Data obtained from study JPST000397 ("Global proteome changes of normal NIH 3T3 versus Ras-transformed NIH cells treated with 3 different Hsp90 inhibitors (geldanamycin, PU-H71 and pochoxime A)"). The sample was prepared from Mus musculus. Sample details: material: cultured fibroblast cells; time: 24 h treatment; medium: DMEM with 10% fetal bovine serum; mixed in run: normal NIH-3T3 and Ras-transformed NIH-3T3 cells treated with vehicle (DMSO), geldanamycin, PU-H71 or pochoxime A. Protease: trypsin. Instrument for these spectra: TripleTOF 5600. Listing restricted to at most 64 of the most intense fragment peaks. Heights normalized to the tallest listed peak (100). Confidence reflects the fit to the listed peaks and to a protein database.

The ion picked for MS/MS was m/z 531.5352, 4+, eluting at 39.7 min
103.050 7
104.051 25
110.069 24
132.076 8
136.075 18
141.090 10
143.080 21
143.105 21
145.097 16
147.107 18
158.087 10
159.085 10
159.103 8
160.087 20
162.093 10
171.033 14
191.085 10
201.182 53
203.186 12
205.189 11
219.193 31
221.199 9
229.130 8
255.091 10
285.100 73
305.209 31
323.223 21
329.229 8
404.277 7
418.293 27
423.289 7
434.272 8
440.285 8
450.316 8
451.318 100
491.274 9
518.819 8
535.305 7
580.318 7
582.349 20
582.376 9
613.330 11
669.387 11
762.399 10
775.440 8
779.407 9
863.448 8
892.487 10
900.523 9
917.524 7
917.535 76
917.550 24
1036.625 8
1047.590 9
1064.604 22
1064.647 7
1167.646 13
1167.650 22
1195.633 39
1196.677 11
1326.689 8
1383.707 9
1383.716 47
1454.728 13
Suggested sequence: [iTRAQ8plex]-ILRDDFMMGASMK[iTRAQ8plex]
Certainty: 0.99
Modified residues: an iTRAQ 8-plex tag on the N-terminus and an iTRAQ 8-plex tag on K13
Elemental formula: C78[13C]14H155N23[15N]2O25S3
Mass error: -3.8 ppm
Matched intensity: 37%
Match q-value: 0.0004
Organism: Mus musculus
Observed mass: 2122.112 Da
Order not shown by the fragments: L2-D5
Assignments:
- 451.32: y1
- 582.35: y2
- 669.39: y3
- 418.29: b1
- 917.54: b5
- 1064.60: b6
- 1195.63: b7
- 1326.69: b8
- 1383.71: b9
- 1454.73: b10
- 900.52: b5-NH3
- 1047.59: b6-NH3
- 762.40: b11-H2O(2+)
- 1167.65: a7
- 104.05: Imm-M
- 305.21: cleaved tag